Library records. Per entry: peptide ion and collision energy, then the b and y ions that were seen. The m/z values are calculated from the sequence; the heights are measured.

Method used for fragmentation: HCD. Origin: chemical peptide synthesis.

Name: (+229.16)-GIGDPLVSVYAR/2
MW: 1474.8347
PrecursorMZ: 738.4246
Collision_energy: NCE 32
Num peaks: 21
175.119 12 y1
246.156 2 y2
287.192 7 b1
400.276 8 b2
409.219 2 y3
457.297 4 b3
508.288 1 y4
572.324 100 b4
595.320 4 y5
669.377 2 b5
694.388 2 y6
782.461 9 b6
881.529 6 b7
904.525 99 y8
968.561 5 b8
1019.552 2 y9
1067.630 4 b9
1076.573 7 y10
1189.658 2 y11
1230.693 3 b10
1301.730 4 b11

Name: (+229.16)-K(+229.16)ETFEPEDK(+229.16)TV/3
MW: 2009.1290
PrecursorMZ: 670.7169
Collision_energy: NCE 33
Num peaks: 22
219.134 2 y2
294.218 5 b1²⁺
358.739 15 b2²⁺
409.263 17 b3²⁺
459.261 22 y6²⁺
482.797 19 b4²⁺
547.318 100 b5²⁺
576.392 29 y3
587.428 2 b1
595.845 7 b6²⁺
660.366 11 b7²⁺
691.419 11 y4
716.471 2 b2
717.879 32 b8²⁺
817.518 2 b3
820.461 5 y5
917.514 41 y6
964.587 3 b4
1046.557 4 y7
1093.629 10 b5
1193.625 3 y8
1294.673 2 y9

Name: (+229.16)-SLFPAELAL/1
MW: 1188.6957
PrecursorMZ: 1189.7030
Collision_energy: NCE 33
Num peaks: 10
317.202 19 b1
430.286 57 b2
577.355 100 b3
613.356 10 y6
674.407 4 b4
745.445 14 b5
760.424 3 y7
874.487 39 b6
987.571 22 b7
1058.608 14 b8

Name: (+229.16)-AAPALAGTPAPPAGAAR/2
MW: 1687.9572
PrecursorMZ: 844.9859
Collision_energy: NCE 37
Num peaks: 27
175.119 15 y1
246.156 2 y2
301.207 82 b1
372.244 100 b2
374.215 5 y4
445.252 1 y5
469.297 5 b3
483.262 4 y11²⁺
540.334 29 b4
542.305 5 y6
639.357 25 y7
653.418 24 b5
659.367 1 y15²⁺
710.394 3 y8
724.456 15 b6
781.477 10 b7
807.447 43 y9
882.525 19 b8
908.495 6 y10
965.516 21 y11
1036.553 23 y12
1050.615 10 b10
1149.637 9 y13
1220.675 5 y14
1317.727 47 y15
1388.765 12 y16
1514.853 1 b16

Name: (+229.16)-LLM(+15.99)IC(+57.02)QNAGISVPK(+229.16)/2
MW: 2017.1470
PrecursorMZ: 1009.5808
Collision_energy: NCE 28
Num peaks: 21
343.254 11 b1
376.276 7 y1
456.338 9 b2
473.328 100 y2
572.397 6 y3
603.374 6 b3
659.429 14 y4
716.458 6 b4
772.513 2 y5
829.534 6 y6
876.488 2 b5
900.572 3 y7
1004.547 3 b6
1014.615 3 y8
1118.590 2 b7
1142.673 1 y9
1189.627 3 b8
1246.649 1 b9
1302.704 2 y10
1359.733 3 b10
1446.765 3 b11

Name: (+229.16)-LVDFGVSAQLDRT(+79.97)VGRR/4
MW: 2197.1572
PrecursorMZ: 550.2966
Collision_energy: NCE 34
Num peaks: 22
175.119 18 y1
194.624 4 y3²⁺
244.159 8 y4²⁺
343.254 11 b1
388.242 2 y3
412.716 7 y6²⁺
417.882 2 y10³⁺
442.323 13 b2
446.893 5 y11³⁺
470.230 2 y7²⁺
487.310 37 y4
498.923 2 y13³⁺
526.772 4 y8²⁺
557.350 95 b3
626.320 8 y10²⁺
669.836 35 y11²⁺
704.418 17 b4
719.370 3 y12²⁺
747.880 8 y13²⁺
761.440 100 b5
860.508 13 b6
947.540 2 b7

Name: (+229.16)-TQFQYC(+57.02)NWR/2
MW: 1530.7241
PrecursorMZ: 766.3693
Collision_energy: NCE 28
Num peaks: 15
175.119 74 y1
331.218 75 b1
361.198 27 y2
459.276 61 b2
475.241 17 y3
606.345 44 b3
635.272 25 y4
734.403 100 b4
798.335 37 y5
897.467 53 b5
926.394 28 y6
1057.497 28 b6
1073.462 49 y7
1171.540 44 b7
1201.521 40 y8

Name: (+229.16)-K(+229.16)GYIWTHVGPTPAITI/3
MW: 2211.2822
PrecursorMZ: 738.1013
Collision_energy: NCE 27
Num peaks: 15
132.102 9 y1
233.150 100 y2
346.234 9 y3
404.260 6 b3²⁺
460.802 19 b4²⁺
514.324 53 y5
553.842 6 b5²⁺
604.366 22 b6²⁺
722.429 78 b8²⁺
750.940 34 b9²⁺
769.445 12 y8
849.990 62 b11²⁺
934.035 59 b13²⁺
990.577 56 b14²⁺
1041.101 6 b15²⁺

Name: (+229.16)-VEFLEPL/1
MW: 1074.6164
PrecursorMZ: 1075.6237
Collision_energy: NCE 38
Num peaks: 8
132.102 2 y1
229.155 8 y2
329.239 34 b1
458.281 100 b2
605.350 87 b3
718.434 42 b4
847.476 26 b5
944.529 1 b6

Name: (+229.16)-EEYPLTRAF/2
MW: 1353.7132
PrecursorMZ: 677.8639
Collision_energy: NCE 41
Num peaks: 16
166.086 9 y1
237.123 5 y2
359.213 26 b1
393.224 5 y3
488.255 71 b2
494.272 5 y4
559.806 9 b7²⁺
595.324 2 b8²⁺
607.356 3 y5
651.319 100 b3
704.409 19 y6
748.371 14 b4
861.456 18 b5
867.472 20 y7
962.503 7 b6
996.515 10 y8

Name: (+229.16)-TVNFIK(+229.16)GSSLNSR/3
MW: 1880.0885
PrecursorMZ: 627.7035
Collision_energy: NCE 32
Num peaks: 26
175.119 54 y1
262.151 11 y2
331.218 47 b1
376.194 6 y3
430.286 29 b2
489.278 6 y4
539.314 41 y8²⁺
544.329 41 b3
576.310 10 y5
581.373 100 b6²⁺
595.856 33 y9²⁺
609.884 29 b7²⁺
653.400 35 b8²⁺
663.342 8 y6
669.391 35 y10²⁺
691.398 44 b4
696.916 56 b9²⁺
720.363 48 y7
726.412 55 y11²⁺
753.458 41 b10²⁺
775.946 60 y12²⁺
804.482 15 b5
810.480 55 b11²⁺
853.996 64 b12²⁺
1077.621 12 y8
1190.705 4 y9

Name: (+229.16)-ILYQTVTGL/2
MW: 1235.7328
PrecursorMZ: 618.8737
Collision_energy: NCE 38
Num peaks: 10
132.102 12 y1
189.123 24 y2
290.171 16 y3
343.254 27 b1
456.338 67 b2
619.402 100 b3
747.460 43 b4
848.508 41 b5
947.576 5 b6
1048.624 1 b7